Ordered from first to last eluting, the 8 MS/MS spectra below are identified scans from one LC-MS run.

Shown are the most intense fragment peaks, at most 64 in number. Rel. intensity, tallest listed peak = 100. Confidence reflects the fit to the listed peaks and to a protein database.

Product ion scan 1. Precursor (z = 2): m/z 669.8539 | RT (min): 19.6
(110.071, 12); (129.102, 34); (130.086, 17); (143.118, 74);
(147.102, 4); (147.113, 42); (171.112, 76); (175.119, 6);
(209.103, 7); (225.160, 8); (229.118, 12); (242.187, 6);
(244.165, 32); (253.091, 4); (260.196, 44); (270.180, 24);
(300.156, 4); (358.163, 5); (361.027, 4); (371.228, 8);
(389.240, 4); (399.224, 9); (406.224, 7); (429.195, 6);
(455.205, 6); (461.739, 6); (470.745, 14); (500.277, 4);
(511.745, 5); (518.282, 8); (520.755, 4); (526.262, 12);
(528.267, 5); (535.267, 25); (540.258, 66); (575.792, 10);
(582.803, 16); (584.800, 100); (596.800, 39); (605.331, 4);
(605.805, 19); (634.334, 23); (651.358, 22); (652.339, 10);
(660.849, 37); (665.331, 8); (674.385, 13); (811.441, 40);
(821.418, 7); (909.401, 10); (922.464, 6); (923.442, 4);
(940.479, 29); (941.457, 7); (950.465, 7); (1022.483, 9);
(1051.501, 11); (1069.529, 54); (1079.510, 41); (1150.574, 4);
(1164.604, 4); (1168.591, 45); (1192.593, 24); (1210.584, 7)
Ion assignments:
| m/z | ion |
|---|---|
| 110.071 | immonium H |
| 129.102 | y1-H2O |
| 130.086 | y1-NH3 |
| 143.118 | a2 |
| 147.113 | y1 |
| 171.112 | b2 |
| 229.118 | internal-VE |
| 242.187 | a3 |
| 260.196 | y2 |
| 270.180 | b3 |
| 358.163 | internal-VEE |
| 371.228 | y3-H2O |
| 389.240 | y3 |
| 399.224 | b4 |
| 406.224 | y6²⁺ |
| 461.739 | y7-H2O²⁺ |
| 470.745 | y7²⁺ |
| 518.282 | y4 |
| 526.262 | y8-H2O²⁺ |
| 528.267 | b5 |
| 535.267 | y8²⁺ |
| 540.258 | b9²⁺ |
| 575.792 | y9-H2O²⁺ |
| 584.800 | y9²⁺ |
| 596.800 | b10²⁺ |
| 634.334 | y10²⁺ |
| 660.849 | precursor-H2O²⁺ |
| 665.331 | b6 |
| 674.385 | y5 |
| 811.441 | y6 |
| 821.418 | b7 |
| 922.464 | y7-H2O |
| 940.479 | y7 |
| 950.465 | b8 |
| 1069.529 | y8 |
| 1079.510 | b9 |
| 1150.574 | y9-H2O |
| 1164.604 | a10 |
| 1168.591 | y9 |
| 1192.593 | b10 |
Peptide: AVVEEHREELK
Confidence: 99%
Modified residues: none; Mass error: -0.5 ppm

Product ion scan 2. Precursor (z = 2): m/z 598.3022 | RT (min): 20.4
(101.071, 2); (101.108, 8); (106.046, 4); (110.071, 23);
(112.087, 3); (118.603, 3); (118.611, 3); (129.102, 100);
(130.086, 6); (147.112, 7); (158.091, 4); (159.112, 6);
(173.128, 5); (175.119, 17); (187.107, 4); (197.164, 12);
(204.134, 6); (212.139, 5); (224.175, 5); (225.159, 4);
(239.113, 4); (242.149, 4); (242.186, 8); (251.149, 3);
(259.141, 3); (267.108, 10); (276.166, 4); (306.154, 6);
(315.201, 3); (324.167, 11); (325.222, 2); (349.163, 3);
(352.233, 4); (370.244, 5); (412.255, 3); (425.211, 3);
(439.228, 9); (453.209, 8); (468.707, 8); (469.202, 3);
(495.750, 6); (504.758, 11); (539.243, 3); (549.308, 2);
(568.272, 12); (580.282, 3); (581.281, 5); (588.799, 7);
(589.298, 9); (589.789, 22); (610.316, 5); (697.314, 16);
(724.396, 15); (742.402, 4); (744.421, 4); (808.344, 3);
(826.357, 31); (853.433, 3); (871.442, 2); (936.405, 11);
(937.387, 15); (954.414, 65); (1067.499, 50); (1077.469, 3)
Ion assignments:
| m/z | ion |
|---|---|
| 101.071 | immonium Q |
| 101.108 | a1 |
| 112.087 | immonium R-NH3 |
| 158.091 | y1-NH3 |
| 175.119 | y1 |
| 224.175 | b2-H2O |
| 225.159 | b2-NH3 |
| 242.149 | internal-LQ |
| 242.186 | b2 |
| 259.141 | y2-NH3 |
| 276.166 | y2 |
| 306.154 | b5-NH3²⁺ |
| 349.163 | y5²⁺ |
| 352.233 | b3-H2O |
| 370.244 | b3 |
| 439.228 | y3 |
| 468.707 | y7-H2O²⁺ |
| 469.202 | y7-NH3²⁺ |
| 568.272 | y4 |
| 589.298 | precursor-H2O²⁺ |
| 589.789 | precursor-NH3²⁺ |
| 610.316 | b5-H2O |
| 697.314 | y5 |
| 808.344 | y6-H2O |
| 826.357 | y6 |
| 936.405 | y7-H2O |
| 937.387 | y7-NH3 |
| 954.414 | y7 |
| 1067.499 | y8 |
Peptide: KLQEEEYTR
Confidence: 99%
Modified residues: none; Mass error: +1.5 ppm

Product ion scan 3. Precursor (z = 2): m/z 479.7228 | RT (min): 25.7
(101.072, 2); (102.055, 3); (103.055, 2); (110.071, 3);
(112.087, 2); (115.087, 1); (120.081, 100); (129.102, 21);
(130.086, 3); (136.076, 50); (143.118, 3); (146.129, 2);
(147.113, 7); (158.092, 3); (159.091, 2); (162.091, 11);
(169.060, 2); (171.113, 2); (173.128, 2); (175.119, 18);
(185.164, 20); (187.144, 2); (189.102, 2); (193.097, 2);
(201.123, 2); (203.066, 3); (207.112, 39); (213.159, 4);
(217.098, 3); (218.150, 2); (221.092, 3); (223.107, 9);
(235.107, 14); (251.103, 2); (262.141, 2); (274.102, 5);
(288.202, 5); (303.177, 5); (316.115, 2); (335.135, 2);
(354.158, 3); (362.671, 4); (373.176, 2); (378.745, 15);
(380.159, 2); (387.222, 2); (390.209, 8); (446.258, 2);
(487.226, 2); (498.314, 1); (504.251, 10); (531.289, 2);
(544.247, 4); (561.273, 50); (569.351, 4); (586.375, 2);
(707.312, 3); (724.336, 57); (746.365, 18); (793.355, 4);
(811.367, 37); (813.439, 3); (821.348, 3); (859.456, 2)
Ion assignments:
| m/z | ion |
|---|---|
| 112.087 | immonium R-NH3 |
| 120.081 | immonium F |
| 136.076 | immonium Y |
| 158.092 | y1-NH3 |
| 175.119 | y1 |
| 193.097 | internal-YG-CO |
| 207.112 | a2 |
| 217.098 | b2-H2O |
| 221.092 | internal-YG |
| 223.107 | internal-SY-CO |
| 235.107 | b2 |
| 251.103 | internal-SY |
| 303.177 | y3 |
| 335.135 | internal-YGN |
| 354.158 | y7-NH3²⁺ |
| 362.671 | y7²⁺ |
| 380.159 | b3-H2O |
| 390.209 | y4 |
| 487.226 | y5-NH3 |
| 504.251 | y5 |
| 544.247 | y6-NH3 |
| 561.273 | y6 |
| 707.312 | y7-NH3 |
| 724.336 | y7 |
| 793.355 | y8-H2O |
| 811.367 | y8 |
Peptide: FSYGNSGAR
Confidence: 99%
Modified residues: none; Mass error: +0.6 ppm

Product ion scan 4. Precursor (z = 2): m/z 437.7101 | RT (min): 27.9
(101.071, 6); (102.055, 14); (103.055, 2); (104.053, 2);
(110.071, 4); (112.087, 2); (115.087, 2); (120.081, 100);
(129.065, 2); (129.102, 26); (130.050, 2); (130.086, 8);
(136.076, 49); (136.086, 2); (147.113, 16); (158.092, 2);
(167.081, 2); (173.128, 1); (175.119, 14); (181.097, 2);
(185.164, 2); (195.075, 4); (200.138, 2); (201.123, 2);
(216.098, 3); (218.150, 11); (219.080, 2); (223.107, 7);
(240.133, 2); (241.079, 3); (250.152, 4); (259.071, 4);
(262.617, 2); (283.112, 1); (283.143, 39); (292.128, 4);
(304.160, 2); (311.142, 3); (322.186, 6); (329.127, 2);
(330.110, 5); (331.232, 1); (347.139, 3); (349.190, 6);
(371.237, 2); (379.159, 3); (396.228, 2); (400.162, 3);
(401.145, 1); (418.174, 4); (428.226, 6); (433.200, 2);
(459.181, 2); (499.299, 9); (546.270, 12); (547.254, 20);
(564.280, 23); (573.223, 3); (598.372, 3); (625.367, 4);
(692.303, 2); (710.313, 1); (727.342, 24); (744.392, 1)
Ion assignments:
| m/z | ion |
|---|---|
| 101.071 | immonium Q |
| 104.053 | immonium M |
| 120.081 | immonium F |
| 129.102 | y1-H2O |
| 130.086 | y1-NH3 |
| 136.076 | immonium Y |
| 147.113 | y1 |
| 200.138 | y2-H2O |
| 201.123 | y2-NH3 |
| 216.098 | internal-QS |
| 218.150 | y2 |
| 219.080 | internal-SM |
| 283.143 | a2 |
| 292.128 | internal-YQ |
| 311.142 | b2 |
| 329.127 | internal-QSM-H2O |
| 347.139 | internal-QSM |
| 349.190 | y3 |
| 379.159 | internal-YQS |
| 418.174 | internal-QSMA |
| 546.270 | y5-H2O |
| 547.254 | y5-NH3 |
| 564.280 | y5 |
| 710.313 | y6-NH3 |
| 727.342 | y6 |
Peptide: FYQSMAK
Confidence: 95%
Modified residues: none; Mass error: +0.2 ppm

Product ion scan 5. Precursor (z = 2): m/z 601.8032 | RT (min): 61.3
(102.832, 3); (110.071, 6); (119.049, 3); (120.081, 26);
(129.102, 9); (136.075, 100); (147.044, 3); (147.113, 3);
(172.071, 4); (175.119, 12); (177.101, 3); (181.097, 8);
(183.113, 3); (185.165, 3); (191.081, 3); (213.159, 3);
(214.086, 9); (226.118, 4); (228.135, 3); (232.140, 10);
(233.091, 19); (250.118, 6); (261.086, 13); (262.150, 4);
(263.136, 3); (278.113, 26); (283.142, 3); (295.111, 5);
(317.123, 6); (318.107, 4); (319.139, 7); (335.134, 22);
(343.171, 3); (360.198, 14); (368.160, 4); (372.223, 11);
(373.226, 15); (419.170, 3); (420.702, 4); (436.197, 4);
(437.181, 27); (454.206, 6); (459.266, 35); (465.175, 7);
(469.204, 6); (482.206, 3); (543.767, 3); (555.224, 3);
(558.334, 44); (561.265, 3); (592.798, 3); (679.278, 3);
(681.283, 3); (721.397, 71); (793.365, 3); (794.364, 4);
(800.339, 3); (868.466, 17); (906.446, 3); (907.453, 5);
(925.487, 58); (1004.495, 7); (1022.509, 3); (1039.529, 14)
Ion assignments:
| m/z | ion |
|---|---|
| 120.081 | immonium F |
| 136.075 | immonium Y |
| 172.071 | internal-NG |
| 175.119 | y1 |
| 228.135 | internal-VQ |
| 232.140 | y2 |
| 250.118 | a2 |
| 261.086 | b2-NH3 |
| 278.113 | b2 |
| 317.123 | b3-H2O |
| 318.107 | b3-NH3 |
| 319.139 | internal-NGF |
| 335.134 | b3 |
| 343.171 | y3-NH3 |
| 360.198 | y3 |
| 368.160 | internal-GFY |
| 454.206 | a4 |
| 459.266 | y4 |
| 465.175 | b4-NH3 |
| 482.206 | b4 |
| 558.334 | y5 |
| 592.798 | precursor-H2O²⁺ |
| 721.397 | y6 |
| 868.466 | y7 |
| 925.487 | y8 |
| 1022.509 | y9-NH3 |
| 1039.529 | y9 |
Peptide: YNGFYVVQGR
Confidence: 99%
Modified residues: none; Mass error: +3.2 ppm

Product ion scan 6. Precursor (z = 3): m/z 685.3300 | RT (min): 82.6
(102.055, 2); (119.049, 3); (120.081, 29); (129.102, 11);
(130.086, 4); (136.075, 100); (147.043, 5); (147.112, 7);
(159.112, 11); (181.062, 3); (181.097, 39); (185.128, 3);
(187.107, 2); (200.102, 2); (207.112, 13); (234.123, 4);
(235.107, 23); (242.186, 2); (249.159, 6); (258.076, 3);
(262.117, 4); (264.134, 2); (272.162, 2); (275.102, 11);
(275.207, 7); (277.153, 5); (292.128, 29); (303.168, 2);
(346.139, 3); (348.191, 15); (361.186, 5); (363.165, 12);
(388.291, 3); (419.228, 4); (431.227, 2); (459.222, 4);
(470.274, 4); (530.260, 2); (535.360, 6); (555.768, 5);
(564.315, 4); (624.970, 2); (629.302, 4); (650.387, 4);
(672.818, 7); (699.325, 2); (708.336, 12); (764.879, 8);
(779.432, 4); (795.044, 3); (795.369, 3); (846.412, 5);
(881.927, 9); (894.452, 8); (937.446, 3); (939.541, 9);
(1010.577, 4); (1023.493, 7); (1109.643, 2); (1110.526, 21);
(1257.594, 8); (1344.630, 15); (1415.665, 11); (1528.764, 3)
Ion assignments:
| m/z | ion |
|---|---|
| 102.055 | immonium E |
| 120.081 | immonium F |
| 129.102 | y1-H2O |
| 130.086 | y1-NH3 |
| 136.075 | immonium Y |
| 147.112 | y1 |
| 185.128 | internal-LA |
| 200.102 | internal-QA |
| 207.112 | internal-AY-CO |
| 235.107 | internal-AY |
| 242.186 | internal-LK |
| 249.159 | internal-YL-CO |
| 264.134 | a2 |
| 272.162 | internal-LAS |
| 275.102 | b2-NH3 |
| 275.207 | y2 |
| 277.153 | internal-YL |
| 292.128 | b2 |
| 346.139 | b3-NH3 |
| 348.191 | internal-AYL |
| 363.165 | b3 |
| 388.291 | y3 |
| 419.228 | internal-AYLA |
| 535.360 | y4 |
| 555.768 | y9²⁺ |
| 629.302 | y10²⁺ |
| 650.387 | y5 |
| 672.818 | y11²⁺ |
| 699.325 | y12-H2O²⁺ |
| 708.336 | y12²⁺ |
| 764.879 | y13²⁺ |
| 779.432 | y6 |
| 846.412 | y14²⁺ |
| 881.927 | y15²⁺ |
| 894.452 | y7 |
| 937.446 | y16-NH3²⁺ |
| 1023.493 | y8 |
| 1110.526 | y9 |
| 1257.594 | y10 |
| 1344.630 | y11 |
| 1415.665 | y12 |
Peptide: YQAYLASFSEDEDFLKK
Confidence: 99%
Modified residues: none; Mass error: +0.1 ppm
Likely interfering peptide: NFVAPPNMIVIR (2+), giving b2 262.117, b3 361.186, y8 939.541, y9 1010.577, y10 1109.643

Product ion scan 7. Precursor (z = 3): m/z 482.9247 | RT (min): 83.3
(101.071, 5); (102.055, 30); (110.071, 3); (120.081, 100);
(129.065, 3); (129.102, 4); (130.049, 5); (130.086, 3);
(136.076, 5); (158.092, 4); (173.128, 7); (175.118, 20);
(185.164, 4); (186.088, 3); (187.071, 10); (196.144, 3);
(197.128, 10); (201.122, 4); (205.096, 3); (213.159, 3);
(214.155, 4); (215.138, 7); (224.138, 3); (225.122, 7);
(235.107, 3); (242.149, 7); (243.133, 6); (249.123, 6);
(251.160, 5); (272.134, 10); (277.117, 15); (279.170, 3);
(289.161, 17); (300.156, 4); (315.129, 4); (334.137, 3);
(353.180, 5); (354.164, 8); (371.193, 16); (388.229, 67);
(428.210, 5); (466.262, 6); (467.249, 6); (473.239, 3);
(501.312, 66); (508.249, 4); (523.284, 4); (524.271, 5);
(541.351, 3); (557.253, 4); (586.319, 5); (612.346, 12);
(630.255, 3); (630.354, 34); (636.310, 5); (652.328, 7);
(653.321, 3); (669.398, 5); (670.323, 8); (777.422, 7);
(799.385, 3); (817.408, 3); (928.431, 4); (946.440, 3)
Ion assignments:
| m/z | ion |
|---|---|
| 101.071 | a1 |
| 102.055 | immonium E |
| 120.081 | immonium F |
| 158.092 | y1-NH3 |
| 175.118 | y1 |
| 185.164 | internal-IV-CO |
| 187.071 | internal-GE |
| 213.159 | internal-IV |
| 214.155 | a2 |
| 215.138 | internal-LE-CO |
| 224.138 | b2-H2O |
| 225.122 | b2-NH3 |
| 242.149 | b2 |
| 243.133 | internal-LE |
| 249.123 | internal-EF-CO |
| 251.160 | y4²⁺ |
| 272.134 | y2-NH3 |
| 277.117 | internal-EF |
| 289.161 | y2 |
| 300.156 | internal-EIG |
| 334.137 | internal-GEF |
| 353.180 | b3-H2O |
| 354.164 | b3-NH3 |
| 371.193 | b3 |
| 388.229 | y3 |
| 466.262 | b4-H2O |
| 467.249 | b4-NH3 |
| 473.239 | y8-H2O²⁺ |
| 501.312 | y4 |
| 523.284 | b5-H2O |
| 524.271 | b5-NH3 |
| 612.346 | y5-H2O |
| 630.354 | y5 |
| 652.328 | b6-H2O |
| 777.422 | y6 |
| 817.408 | b7 |
| 928.431 | b8-H2O |
| 946.440 | b8 |
Peptide: QLEIGEFEIVNR
Confidence: 99%
Modified residues: none; Mass error: +0.6 ppm

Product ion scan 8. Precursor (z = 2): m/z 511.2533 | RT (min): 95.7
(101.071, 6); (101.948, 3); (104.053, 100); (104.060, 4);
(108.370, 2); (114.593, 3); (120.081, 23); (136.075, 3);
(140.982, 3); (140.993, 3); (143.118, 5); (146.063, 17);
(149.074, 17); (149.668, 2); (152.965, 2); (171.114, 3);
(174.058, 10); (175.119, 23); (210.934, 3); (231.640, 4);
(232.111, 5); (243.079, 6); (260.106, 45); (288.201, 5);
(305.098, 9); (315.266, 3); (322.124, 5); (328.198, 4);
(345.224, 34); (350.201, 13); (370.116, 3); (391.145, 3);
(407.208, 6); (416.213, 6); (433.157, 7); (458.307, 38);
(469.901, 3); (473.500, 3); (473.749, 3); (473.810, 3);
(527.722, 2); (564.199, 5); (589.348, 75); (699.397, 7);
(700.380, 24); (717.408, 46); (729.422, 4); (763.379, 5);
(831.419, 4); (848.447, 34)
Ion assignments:
| m/z | ion |
|---|---|
| 101.071 | immonium Q |
| 104.053 | immonium M |
| 143.118 | internal-LG-CO |
| 146.063 | a1 |
| 171.114 | internal-LG |
| 174.058 | b1 |
| 175.119 | y1 |
| 232.111 | internal-MQ-CO |
| 260.106 | internal-MQ |
| 288.201 | y2 |
| 305.098 | b2 |
| 328.198 | y3-NH3 |
| 345.224 | y3 |
| 391.145 | internal-MQM |
| 416.213 | y7-NH3²⁺ |
| 433.157 | b3 |
| 458.307 | y4 |
| 564.199 | b4 |
| 589.348 | y5 |
| 700.380 | y6-NH3 |
| 717.408 | y6 |
| 831.419 | y7-NH3 |
| 848.447 | y7 |
Peptide: (+42.01)-MMQMLGLR
Confidence: 99%
Modified residues: acetylation on the N-terminus; Mass error: +0.2 ppm

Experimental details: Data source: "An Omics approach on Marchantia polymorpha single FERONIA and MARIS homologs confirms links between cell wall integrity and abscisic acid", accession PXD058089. The sample was obtained from Marchantia polymorpha. Conditions of this sample: run type: fraction series; material: thallus with rhizoids; pooled conditions: Tak-1, Tak-2, Mpfer-1, Mpmri-1; extract: strong cation exchange fractionation; fraction: SCX fraction 8. The sample was digested using trypsin. Mass spectrometer Q Exactive Plus, fragmentation HCD.